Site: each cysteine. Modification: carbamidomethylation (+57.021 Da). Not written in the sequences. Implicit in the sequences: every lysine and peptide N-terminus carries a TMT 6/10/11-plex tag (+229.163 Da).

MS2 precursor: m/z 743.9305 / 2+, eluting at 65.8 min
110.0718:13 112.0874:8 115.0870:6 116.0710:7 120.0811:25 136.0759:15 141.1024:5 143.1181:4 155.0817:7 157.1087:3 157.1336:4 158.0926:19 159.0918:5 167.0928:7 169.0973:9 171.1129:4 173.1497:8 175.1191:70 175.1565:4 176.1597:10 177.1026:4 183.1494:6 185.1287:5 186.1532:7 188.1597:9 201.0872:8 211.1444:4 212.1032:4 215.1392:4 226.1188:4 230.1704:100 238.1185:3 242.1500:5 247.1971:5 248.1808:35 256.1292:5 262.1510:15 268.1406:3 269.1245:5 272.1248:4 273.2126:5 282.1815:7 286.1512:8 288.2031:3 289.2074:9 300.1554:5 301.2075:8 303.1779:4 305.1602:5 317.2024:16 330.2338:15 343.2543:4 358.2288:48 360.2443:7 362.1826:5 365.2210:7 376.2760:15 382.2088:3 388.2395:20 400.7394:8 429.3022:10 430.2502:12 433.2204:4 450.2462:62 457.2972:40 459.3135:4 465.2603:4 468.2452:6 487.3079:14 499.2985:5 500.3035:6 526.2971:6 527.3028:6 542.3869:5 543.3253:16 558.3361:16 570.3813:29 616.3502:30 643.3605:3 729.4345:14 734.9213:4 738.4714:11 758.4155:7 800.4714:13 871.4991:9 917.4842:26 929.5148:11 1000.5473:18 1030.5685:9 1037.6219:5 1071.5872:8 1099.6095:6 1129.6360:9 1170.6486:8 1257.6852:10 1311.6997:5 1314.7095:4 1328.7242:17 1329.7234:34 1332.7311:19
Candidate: SAVEIAEAALQR
Certainty: fairly high, 90%
Other possibilities: none
Modifications: only the fixed ones
Molecular formula: C61[13C]4H112N17[15N]O21
Calculated mass: 1485.8354 Da
Error: +7.4 ppm
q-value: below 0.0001
Peaks accounted for: 112.0874 imm(R-NH3), 157.1087 y1-H2O+, 158.0926 y1-NH3+, 175.1191 y1+, 230.1704 whole tag, 272.1248 internal AEA, 286.1512 y2-NH3+, 289.2074 a1+, 300.1554 internal AVE, 303.1779 y2+, 317.2024 b1+, 360.2443 a2+, 388.2395 b2+, 459.3135 a3+, 487.3079 b3+, 558.3361 y5+, 616.3502 b4+, 729.4345 b5+, 734.9213 precursor-H2O++, 758.4155 y7+, 800.4714 b6+, 871.4991 y8+, 929.5148 b7+, 1000.5473 b8+, 1071.5872 b9+, 1099.6095 y10+, 1170.6486 y11+
Probable co-eluting peptide: QVLPAIADAGFR, charge 2, m/z 743.93; its peaks: 450.2462 y4+, 457.2972 b2+, 570.3813 b3+, 738.4714 b5+, 917.4842 y9+, 1030.5685 y10+, 1037.6219 b8+, 1129.6360 y11+

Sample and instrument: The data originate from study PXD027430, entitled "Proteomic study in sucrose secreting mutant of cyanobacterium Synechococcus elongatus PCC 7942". Biological source: Synechococcus elongatus PCC 7942 = FACHB-805. The sample: strain: PCC 7942. Digestion enzyme: trypsin. Tandem mass spectra were obtained on Q Exactive HF.